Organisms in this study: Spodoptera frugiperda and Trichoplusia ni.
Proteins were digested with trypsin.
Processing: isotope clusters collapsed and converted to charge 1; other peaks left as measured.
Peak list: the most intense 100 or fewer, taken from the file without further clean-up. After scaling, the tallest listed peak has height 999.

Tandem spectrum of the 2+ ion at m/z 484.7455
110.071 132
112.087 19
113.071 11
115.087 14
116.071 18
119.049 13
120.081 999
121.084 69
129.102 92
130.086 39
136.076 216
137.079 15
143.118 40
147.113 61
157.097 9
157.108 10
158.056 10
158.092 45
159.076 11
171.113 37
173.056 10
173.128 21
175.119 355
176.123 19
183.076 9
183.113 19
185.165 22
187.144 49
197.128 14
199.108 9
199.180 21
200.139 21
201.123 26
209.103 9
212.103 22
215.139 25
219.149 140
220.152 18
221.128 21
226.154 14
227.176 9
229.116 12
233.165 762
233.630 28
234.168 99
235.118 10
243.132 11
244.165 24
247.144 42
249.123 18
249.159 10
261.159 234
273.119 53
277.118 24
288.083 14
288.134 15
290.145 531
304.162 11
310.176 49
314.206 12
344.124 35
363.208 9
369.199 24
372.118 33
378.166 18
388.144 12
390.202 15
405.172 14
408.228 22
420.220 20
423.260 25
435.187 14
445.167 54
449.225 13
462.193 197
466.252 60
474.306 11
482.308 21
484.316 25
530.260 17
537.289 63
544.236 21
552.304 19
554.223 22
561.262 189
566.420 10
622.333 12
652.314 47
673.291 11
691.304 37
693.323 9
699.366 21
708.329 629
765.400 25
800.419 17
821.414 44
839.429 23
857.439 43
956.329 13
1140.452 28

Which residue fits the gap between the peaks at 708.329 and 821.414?
A gap of 113.085 fits leucine or isoleucine (L/I), residue mass 113.084.

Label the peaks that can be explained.
112.09 imm R-NH3, 120.08 imm F, 121.08 imm F isotope, 129.10 int. VG-CO, 157.10 int. VG, 157.11 y1-H2O, 158.09 y1-NH3, 173.06 int. GD, 175.12 y1, 176.12 y1 isotope, 219.15 int. FV-CO, 220.15 int. FV-CO isotope, 233.17 a2, 234.17 a2 isotope, 247.14 int. FV, 261.16 b2, 273.12 y2-NH3, 288.08 int. GDD, 290.15 y2, 388.14 y3-NH3, 405.17 y3, 408.23 b3, 445.17 y4-NH3, 462.19 y4, 544.24 y5-NH3, 561.26 y5, 691.30 y6-NH3, 708.33 y6, 821.41 y7

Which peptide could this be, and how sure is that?
FIFVGDDR - 99%

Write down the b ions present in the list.
b2 and b3.